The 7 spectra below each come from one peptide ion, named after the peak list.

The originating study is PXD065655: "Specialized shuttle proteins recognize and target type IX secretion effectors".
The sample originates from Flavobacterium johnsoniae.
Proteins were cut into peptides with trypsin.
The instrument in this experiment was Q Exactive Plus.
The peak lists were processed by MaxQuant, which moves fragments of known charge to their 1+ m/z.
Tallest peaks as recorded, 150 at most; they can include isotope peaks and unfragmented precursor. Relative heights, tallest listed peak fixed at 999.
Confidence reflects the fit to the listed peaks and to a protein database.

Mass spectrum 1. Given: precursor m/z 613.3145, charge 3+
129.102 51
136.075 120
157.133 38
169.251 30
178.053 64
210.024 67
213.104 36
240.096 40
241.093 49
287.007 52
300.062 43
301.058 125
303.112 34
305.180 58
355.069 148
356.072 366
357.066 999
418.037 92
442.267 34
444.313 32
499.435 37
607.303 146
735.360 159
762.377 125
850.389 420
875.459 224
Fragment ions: y3+ +SAK 305.18; y6+ +SSQ 607.30; y8+ +GA 735.36; y9+ +D 850.39; b7+ 762.38; b8+ +L 875.46; y1-H2O+ 129.10; int. KEAL 442.27; imm Y 136.08
Top hit: AAYQKEALIDGASSQSAK
Estimated confidence: highly likely, 90%
Modifications: none | Mass error: -0.0 ppm | Backbone bonds with an ion: 6 of 17

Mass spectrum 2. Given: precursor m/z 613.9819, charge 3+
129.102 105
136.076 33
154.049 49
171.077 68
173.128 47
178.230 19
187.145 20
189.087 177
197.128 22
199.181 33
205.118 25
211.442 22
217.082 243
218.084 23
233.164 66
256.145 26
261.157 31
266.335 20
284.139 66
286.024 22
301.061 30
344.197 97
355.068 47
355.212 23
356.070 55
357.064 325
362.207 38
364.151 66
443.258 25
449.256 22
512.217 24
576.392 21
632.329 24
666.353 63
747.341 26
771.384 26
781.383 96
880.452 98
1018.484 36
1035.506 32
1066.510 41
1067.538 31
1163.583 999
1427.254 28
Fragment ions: y5+ 666.35; y6+ +D 781.38; y7+ +V 880.45; y9+ +PW 1163.58; b2+ +SE 217.08; b3+ +F 364.15; y1-H2O+ 129.10; a2+ 189.09; int. VP 197.13; int. FL-CO 233.16; int. PW-CO 256.15; int. FL 261.16; int. PW 284.14; int. FLT-H2O 344.20; int. FLT 362.21; b2+ iso1 218.08
Top hit: SEFLTVPWVDESFRK
Estimated confidence: highly likely, 90%
Modifications: none | Mass error: +1.9 ppm | Backbone bonds with an ion: 6 of 14

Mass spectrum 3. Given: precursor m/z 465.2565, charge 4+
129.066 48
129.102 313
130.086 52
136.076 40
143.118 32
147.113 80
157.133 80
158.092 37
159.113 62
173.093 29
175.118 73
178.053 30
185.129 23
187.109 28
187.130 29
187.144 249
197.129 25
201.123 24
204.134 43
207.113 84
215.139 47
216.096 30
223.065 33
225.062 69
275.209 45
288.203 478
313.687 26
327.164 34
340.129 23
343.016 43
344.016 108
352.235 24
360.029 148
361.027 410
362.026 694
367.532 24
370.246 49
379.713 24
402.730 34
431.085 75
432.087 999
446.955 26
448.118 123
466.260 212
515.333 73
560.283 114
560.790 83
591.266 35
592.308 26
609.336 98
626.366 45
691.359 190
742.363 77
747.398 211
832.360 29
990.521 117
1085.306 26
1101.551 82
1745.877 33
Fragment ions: y1+ +R 175.12; y2+ +I 288.20; y6+ 747.40; y9+ +SGV 990.52; y10++ +E 560.28; b3+ +KLQ 370.25; b5+ +QQ 626.37; b5++ 313.69; y1-NH3+ 158.09; y10-H2O+ 1101.55; b3-H2O+ 352.24; b5-NH3+ 609.34
Top hit: KLQQQIESGVSEKDIR
Estimated confidence: highly likely, 90%
Modifications: none | Mass error: +0.7 ppm | Backbone bonds with an ion: 7 of 15

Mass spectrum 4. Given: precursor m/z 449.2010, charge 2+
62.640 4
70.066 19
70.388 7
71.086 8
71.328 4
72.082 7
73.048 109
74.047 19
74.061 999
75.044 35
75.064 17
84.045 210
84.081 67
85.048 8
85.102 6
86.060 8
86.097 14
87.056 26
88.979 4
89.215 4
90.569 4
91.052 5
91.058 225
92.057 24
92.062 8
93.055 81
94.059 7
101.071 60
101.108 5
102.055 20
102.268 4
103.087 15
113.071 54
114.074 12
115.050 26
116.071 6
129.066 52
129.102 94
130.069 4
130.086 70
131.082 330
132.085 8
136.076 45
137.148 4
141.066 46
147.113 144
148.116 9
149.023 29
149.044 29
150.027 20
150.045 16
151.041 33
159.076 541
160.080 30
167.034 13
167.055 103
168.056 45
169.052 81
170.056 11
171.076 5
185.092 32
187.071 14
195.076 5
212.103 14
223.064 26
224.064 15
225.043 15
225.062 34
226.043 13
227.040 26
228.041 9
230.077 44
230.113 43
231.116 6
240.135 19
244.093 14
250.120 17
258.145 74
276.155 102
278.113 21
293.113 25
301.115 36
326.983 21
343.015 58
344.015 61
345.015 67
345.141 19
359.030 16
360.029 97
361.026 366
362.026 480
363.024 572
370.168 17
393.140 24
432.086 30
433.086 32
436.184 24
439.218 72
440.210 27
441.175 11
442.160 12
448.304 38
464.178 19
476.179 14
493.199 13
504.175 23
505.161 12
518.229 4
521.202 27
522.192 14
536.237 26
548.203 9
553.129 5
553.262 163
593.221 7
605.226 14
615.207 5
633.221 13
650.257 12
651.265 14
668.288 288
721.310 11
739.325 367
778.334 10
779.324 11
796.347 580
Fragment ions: y1+ +K 147.11; y2+ +E 276.16; y3+ +Y 439.22; y4+ +N 553.26; y5+ +D 668.29; y6+ +A 739.33; y6++ 370.17; y7+ +G 796.35; b2+ +TG 159.08; b3+ +A 230.11; b4+ +D 345.14; y1-H2O+ 129.10; y1-NH3+ 130.09; y2-H2O+ 258.15; y4-NH3+ 536.24; y5-NH3+ 651.27; y6-H2O+ 721.31; y7-H2O+ 778.33; y7-NH3+ 779.32; b2-H2O+ 141.07; b3-H2O+ 212.10; b5-H2O+ 441.18; b5-NH3+ 442.16; b6-NH3+ 605.23; a1+ 74.06; a2+ 131.08; int. GA-CO 101.07; int. GA 129.07; int. AD 187.07; int. DN 230.08; int. GAD 244.09; int. NY-CO 250.12; int. NY 278.11; int. YE 293.11; int. ADN 301.12; int. DNY 393.14; int. ADNY 464.18; imm E-H2O 84.05; imm K-NH3 84.08; imm N 87.06; imm K 101.11; imm E 102.06; imm Y 136.08; a1+ iso1 75.06; imm E-H2O iso1 85.05; int. GA iso1 130.07; a2+ iso1 132.09; y1+ iso1 148.12; b2+ iso1 160.08; b3+ iso1 231.12
Top hit: TGADNYEK
Estimated confidence: almost certain, 99%
Modifications: none | Mass error: -0.1 ppm | Backbone bonds with an ion: 7 of 7

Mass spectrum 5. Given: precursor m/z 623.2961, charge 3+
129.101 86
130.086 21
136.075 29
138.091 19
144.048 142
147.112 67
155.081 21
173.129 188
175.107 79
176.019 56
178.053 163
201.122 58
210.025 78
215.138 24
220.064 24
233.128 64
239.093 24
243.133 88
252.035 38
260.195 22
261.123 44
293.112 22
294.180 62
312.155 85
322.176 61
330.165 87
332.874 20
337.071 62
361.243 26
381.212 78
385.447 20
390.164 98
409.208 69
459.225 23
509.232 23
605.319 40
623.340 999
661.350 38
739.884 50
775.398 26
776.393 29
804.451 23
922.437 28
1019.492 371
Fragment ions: y1+ +K 147.11; y2+ +L 260.20; y3+ +T 361.24; y6+ +NDA 661.35; y7+ +N 775.40; y8+ +M(+15.99) 922.44; b2+ +SL 201.12; y1-H2O+ 129.10; y1-NH3+ 130.09; y6-H2O++ 322.18; a2+ 173.13; int. PYE 390.16; imm Y 136.08
Top hit: SLPYEVQEM(+15.99)NNDATLK
Estimated confidence: highly likely, 90%
Modifications: oxidation on M9 | Mass error: -0.3 ppm | Backbone bonds with an ion: 7 of 15

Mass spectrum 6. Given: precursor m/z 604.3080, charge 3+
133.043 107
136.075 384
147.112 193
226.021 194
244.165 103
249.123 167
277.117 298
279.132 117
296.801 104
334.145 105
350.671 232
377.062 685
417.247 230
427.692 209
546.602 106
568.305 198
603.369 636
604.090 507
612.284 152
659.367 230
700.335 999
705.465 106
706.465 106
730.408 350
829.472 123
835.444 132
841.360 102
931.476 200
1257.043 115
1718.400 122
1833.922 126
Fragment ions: y1+ +K 147.11; y4+ +AAQ 417.25; y6+ +LE 659.37; y7+ +A 730.41; y8+ +V 829.47; b5+ 612.28; b7++ +NQ 427.69
Top hit: FHTPENQQVALEAAQK
Estimated confidence: highly likely, 90%
Modifications: none | Mass error: +0.7 ppm | Backbone bonds with an ion: 7 of 15

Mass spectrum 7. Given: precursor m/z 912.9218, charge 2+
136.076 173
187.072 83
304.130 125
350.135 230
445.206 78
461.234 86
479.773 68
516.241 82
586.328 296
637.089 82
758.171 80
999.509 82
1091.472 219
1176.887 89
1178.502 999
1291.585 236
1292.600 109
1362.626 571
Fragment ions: y5+ 586.33; y9+ 1091.47; y10+ +S 1178.50; y11+ +L 1291.59; y12+ +A 1362.63; b2+ +EG 187.07; b3+ +Y 350.14; b4-H2O+ 445.21; b5-H2O+ 516.24; imm Y 136.08
Top hit: EGYIALSNC(+57.02)C(+57.02)APNVTR
Estimated confidence: highly likely, 90%
Modifications: carbamidomethylation on C9 and carbamidomethylation on C10 | Mass error: -0.2 ppm | Backbone bonds with an ion: 7 of 15